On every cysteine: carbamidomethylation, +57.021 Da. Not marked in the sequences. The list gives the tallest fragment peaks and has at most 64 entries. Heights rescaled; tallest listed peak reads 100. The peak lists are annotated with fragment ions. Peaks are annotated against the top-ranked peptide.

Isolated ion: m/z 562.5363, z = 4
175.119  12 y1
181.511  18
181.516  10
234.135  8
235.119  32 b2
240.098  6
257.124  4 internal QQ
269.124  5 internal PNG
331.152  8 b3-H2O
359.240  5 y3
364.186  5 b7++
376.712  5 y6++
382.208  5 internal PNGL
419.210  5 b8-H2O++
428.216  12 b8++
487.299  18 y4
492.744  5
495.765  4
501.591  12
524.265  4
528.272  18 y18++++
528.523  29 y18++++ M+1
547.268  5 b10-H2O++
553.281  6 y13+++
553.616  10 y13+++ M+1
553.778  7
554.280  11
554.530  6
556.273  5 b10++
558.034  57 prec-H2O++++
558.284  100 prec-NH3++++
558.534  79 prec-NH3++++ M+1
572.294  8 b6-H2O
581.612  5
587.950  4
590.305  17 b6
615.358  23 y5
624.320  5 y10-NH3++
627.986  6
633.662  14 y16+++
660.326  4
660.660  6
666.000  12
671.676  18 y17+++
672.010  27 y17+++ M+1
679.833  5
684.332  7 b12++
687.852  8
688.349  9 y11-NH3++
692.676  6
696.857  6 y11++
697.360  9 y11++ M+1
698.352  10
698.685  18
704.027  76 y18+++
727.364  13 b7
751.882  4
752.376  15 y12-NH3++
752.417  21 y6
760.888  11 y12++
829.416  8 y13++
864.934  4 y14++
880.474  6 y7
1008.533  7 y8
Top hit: HPNGLAHQQQQQQHQQALR (confidence 0.99)
Modified residues: none | Calculated mass: 2246.1165 Da | Precursor mass error: -0.2 ppm | From protein: Cyclic nucleotide-binding domain-containing protein (CHLRE_02g093850v5, A0A2K3E1G8) | Measured neutral mass: 2246.116 Da | Residues whose order the peaks leave open: G4-L5, A17-L18

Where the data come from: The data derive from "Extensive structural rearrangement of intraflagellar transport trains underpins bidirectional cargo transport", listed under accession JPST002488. The specimen is from Chlamydomonas reinhardtii. Recorded for this sample: strain: CC-4422 (dhc1b-3, mt+); genotype: dhc1b-3 temperature-sensitive dynein-2 heavy chain mutant; material: cilia; treatment: 34 °C for 10 hours, in situ DSSO cross-linking; medium: Tris-acetate-phosphate (TAP); extract: DSSO cross-linked peptides, size exclusion chromatography fraction; fraction: SEC B12. The enzyme used for digestion was trypsin. Tandem mass spectra were obtained on Orbitrap Eclipse.